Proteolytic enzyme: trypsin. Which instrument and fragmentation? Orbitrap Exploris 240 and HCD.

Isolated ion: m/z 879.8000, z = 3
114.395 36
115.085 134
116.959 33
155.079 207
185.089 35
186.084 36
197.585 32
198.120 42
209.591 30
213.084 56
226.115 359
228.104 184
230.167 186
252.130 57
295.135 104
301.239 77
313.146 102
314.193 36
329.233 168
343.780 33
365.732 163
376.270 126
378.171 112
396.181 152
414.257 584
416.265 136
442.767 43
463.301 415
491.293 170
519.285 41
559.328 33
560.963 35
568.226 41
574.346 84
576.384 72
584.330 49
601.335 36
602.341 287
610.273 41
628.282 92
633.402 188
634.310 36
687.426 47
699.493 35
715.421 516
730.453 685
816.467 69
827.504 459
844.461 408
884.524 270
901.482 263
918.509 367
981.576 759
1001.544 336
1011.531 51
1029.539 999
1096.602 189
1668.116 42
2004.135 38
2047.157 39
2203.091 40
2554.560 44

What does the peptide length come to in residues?
21 amino acid residues.

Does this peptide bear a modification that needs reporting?
Yes, the peptide has a TMT 6/10/11-plex tag on the N-terminus and a TMT 6/10/11-plex tag on K21.

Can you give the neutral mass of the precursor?
2636.378 Da, obtained as 3 × (m/z − 1.00728).

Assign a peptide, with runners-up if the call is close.
[TMT6plex]-VSWLEGQPQSTVDPGPPGLSK[TMT6plex]
Probability correct: 99%
Other candidates: none

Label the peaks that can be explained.
155.079 PG internal, 185.089 DP-CO internal, 186.084 GQ internal, 198.120 QP-CO internal, 213.084 DP internal, 226.115 QP internal, 230.167 cleaved tag, 252.130 PGP internal, 295.135 PQS-H2O internal, 301.239 a1, 313.146 PQS internal, 329.233 b1, 365.732 y5(2+), 376.270 y1, 414.257 y6(2+), 416.265 b2, 442.767 y7(2+), 463.301 y2, 491.293 y8(2+), 519.285 PGPPGL internal, 574.346 a3, 576.384 y3, 584.330 b3-H2O, 602.341 b3, 628.282 PQSTVD internal, 633.402 y4, 687.426 a4, 715.421 b4, 730.453 y5, 816.467 a5, 827.504 y6, 844.461 b5, 884.524 y7, 901.482 b6, 981.576 y8, 1001.544 a7, 1011.531 b7-H2O, 1029.539 b7, 1096.602 y9

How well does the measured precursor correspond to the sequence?
Taking 879.8145 as the calculated m/z, the error equals -16.4 ppm.

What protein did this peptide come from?
DnaJ homolog subfamily C member 17 (Dnajc17, Q91WT4), residues 244 to 264.

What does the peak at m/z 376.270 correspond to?
m/z: 376.270 | Ion: y1 | Description: the last residue (K), charge 1+